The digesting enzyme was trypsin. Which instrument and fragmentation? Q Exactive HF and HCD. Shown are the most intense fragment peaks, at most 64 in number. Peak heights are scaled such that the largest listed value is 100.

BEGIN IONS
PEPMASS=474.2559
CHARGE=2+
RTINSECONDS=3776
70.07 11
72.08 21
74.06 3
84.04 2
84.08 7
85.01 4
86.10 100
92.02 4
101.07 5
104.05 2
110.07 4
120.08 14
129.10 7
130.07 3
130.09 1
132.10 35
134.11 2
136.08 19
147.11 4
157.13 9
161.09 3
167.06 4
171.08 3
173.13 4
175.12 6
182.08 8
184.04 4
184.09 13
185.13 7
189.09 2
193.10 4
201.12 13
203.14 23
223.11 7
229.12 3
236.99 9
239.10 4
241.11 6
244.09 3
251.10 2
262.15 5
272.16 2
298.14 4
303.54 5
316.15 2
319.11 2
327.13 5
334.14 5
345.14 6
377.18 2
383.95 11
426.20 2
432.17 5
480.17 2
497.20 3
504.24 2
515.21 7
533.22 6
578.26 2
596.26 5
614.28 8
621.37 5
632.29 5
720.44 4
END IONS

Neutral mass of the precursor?
946.497 Da; that is (m/z − 1.00728) times 2.

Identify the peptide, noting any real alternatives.
STQDTVIAL (confidence 0.99)

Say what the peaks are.
m/z 132.10: y1 +L
m/z 203.14: y2 +A
m/z 189.09: b2 +ST
m/z 432.17: b4 +QD
m/z 533.22: b5 +T
m/z 632.29: b6 +V
m/z 185.13: y2-H2O
m/z 171.08: b2-H2O
m/z 515.21: b5-H2O
m/z 614.28: b6-H2O
m/z 161.09: a2
m/z 173.13: int. TV-CO
m/z 201.12: int. TV
m/z 244.09: int. QD
m/z 298.14: int. DTV-H2O
m/z 316.15: int. DTV
m/z 327.13: int. TQD-H2O
m/z 345.14: int. TQD
m/z 72.08: imm V
m/z 74.06: imm T
m/z 84.04: imm Q-NH3
m/z 86.10: imm L/I
m/z 101.07: imm Q

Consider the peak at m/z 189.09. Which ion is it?
For m/z 189.09, the assignment is b2: the first 2 residues (ST), charge 1+.